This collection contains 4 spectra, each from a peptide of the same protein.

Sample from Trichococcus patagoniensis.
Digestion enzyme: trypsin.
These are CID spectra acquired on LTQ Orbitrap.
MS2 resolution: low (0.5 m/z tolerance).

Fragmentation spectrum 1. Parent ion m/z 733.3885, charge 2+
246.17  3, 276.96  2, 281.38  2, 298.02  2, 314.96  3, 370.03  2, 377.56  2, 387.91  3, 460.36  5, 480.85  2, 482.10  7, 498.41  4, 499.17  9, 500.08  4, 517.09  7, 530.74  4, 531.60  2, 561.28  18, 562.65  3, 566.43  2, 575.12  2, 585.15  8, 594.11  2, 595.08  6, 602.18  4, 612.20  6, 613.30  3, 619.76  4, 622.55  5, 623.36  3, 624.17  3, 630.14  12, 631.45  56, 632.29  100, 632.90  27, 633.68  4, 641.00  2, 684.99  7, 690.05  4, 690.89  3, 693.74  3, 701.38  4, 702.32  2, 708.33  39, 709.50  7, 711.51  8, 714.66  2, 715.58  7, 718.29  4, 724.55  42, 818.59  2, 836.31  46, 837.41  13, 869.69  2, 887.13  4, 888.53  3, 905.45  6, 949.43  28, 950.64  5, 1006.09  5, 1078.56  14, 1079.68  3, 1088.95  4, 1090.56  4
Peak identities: 246.17 (y(2)); 460.36 (y(4)); 561.28 (y(5)); 708.33 (y(6)); 836.31 (y(7)); 949.43 (y(8)); 1078.56 (y(9)); 632.29 (y(11)^2+); 517.09 (b(5)); 630.14 (b(6)); 905.45 (b(8)); 370.03 (b(4)-H2O); 499.17 (b(5)-H2O); 612.20 (b(6)-H2O); 1090.56 (b(10)-NH3); 724.55 (prec-H2O^2+); 709.50 (y(6) isotope); 837.41 (y(7) isotope); 1079.68 (y(9) isotope)
Putative peptide: SDGQEIKFTTIAR
Match confidence: 0.99

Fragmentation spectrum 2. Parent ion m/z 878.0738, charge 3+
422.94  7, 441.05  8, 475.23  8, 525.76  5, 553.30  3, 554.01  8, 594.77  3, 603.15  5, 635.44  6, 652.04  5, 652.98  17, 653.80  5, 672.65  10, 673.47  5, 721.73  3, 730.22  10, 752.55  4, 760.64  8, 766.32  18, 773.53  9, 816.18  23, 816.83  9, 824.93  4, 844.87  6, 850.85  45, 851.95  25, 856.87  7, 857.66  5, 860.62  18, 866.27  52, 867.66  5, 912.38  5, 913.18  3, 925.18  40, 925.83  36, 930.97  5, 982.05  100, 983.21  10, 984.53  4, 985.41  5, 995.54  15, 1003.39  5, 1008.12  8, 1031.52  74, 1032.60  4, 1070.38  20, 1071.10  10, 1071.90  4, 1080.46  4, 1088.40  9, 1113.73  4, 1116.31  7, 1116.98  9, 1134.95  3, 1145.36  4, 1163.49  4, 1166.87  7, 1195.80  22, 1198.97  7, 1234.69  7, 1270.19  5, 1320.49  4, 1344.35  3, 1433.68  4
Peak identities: 475.23 (y(4)); 672.65 (y(12)^2+); 730.22 (y(13)^2+); 816.18 (y(15)^2+); 925.18 (y(17)^2+); 982.05 (y(18)^2+); 1031.52 (y(19)^2+); 1088.40 (y(20)^2+); 1116.98 (y(21)^2+); 1195.80 (y(23)^2+); 856.87 (b(17)^2+); 553.30 (b(6)-H2O); 766.32 (b(8)-NH3); 984.53 (b(10)-NH3); 1433.68 (b(14)-H2O); 1070.38 (b(21)-H2O^2+)
Putative peptide: QNGTGLVIFAGDDYGM(+15.99)GSSRDWAAK
Match confidence: 0.99

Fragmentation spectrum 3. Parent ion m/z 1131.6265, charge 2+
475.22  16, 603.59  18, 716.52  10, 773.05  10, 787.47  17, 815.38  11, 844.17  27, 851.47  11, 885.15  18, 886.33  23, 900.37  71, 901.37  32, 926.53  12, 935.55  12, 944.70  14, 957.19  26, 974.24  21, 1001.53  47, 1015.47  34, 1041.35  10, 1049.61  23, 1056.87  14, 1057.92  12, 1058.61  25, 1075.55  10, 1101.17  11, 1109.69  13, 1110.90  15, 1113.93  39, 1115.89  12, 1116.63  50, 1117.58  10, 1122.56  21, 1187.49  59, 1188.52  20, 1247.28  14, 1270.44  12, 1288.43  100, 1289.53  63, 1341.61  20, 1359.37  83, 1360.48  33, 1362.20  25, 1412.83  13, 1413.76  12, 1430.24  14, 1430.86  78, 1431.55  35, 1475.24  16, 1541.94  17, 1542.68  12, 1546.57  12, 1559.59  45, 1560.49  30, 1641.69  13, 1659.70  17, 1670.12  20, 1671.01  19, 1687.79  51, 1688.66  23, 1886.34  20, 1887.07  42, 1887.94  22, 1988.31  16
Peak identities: 475.22 (y(4)); 716.52 (y(6)); 787.47 (y(7)); 900.37 (y(8)); 1015.47 (y(9)); 1116.63 (y(10)); 1187.49 (y(11)); 1288.43 (y(12)); 1359.37 (y(13)); 1430.86 (y(14)); 1559.59 (y(15)); 1687.79 (y(16)); 944.70 (y(18)^2+); 1001.53 (y(19)^2+); 974.24 (b(9)); 1075.55 (b(10)); 1247.28 (b(12)); 1546.57 (b(15)); 1659.70 (b(16)); 1887.07 (b(18)); 1341.61 (y(13)-H2O); 1542.68 (y(15)-NH3); 815.38 (b(7)-NH3); 885.15 (b(8)-H2O); 886.33 (b(8)-NH3); 957.19 (b(9)-NH3); 1641.69 (b(16)-H2O); 1122.56 (prec-H2O^2+); 901.37 (y(8) isotope); 1117.58 (y(10) isotope); 1188.52 (y(11) isotope); 1289.53 (y(12) isotope); 1360.48 (y(13) isotope); 1560.49 (y(15) isotope); 1688.66 (y(16) isotope)
Putative peptide: FINSLQEAATATDLALKVTQK
Match confidence: 0.99

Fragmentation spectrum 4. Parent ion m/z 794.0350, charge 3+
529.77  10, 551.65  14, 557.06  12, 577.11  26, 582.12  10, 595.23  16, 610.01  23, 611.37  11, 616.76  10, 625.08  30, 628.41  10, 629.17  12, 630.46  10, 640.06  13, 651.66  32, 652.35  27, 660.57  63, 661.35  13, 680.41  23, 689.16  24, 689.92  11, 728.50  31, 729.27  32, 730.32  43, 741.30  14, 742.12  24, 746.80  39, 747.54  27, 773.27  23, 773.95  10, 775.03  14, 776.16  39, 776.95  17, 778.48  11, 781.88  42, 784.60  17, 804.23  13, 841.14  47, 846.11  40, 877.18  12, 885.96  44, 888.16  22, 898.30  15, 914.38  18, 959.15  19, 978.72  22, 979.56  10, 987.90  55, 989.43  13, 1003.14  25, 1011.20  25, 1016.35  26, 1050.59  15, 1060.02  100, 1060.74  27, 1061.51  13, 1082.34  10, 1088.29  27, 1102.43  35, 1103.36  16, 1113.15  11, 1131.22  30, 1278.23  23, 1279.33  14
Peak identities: 610.01 (y(6)); 773.27 (y(7)); 888.16 (y(8)); 1003.14 (y(9)); 1131.22 (y(11)); 1278.23 (y(12)); 989.43 (b(9)); 1102.43 (b(10)); 551.65 (b(10)^2+); 625.08 (b(11)^2+); 660.57 (b(12)^2+); 689.16 (b(13)^2+); 746.80 (b(14)^2+); 804.23 (b(15)^2+); 885.96 (b(16)^2+); 914.38 (b(17)^2+); 987.90 (b(18)^2+); 1016.35 (b(19)^2+); 1060.02 (b(20)^2+ or y(10)); 1279.33 (y(12) isotope)
Putative peptide: YRQNGTGLVIFAGDDYGM(+15.99)GSSR
Match confidence: 0.99

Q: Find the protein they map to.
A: Aconitate hydratase (C8U37_101223, A0A2T5IRD3).

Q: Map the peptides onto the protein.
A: FINSLQEAATATDLALKVTQK (255-275), YRQNGTGLVIFAGDDYGMGSSR (766-787), QNGTGLVIFAGDDYGMGSSRDWAAK (768-792), SDGQEIKFTTIAR (863-875).

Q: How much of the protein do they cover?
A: 61 of 903 residues covered (7%).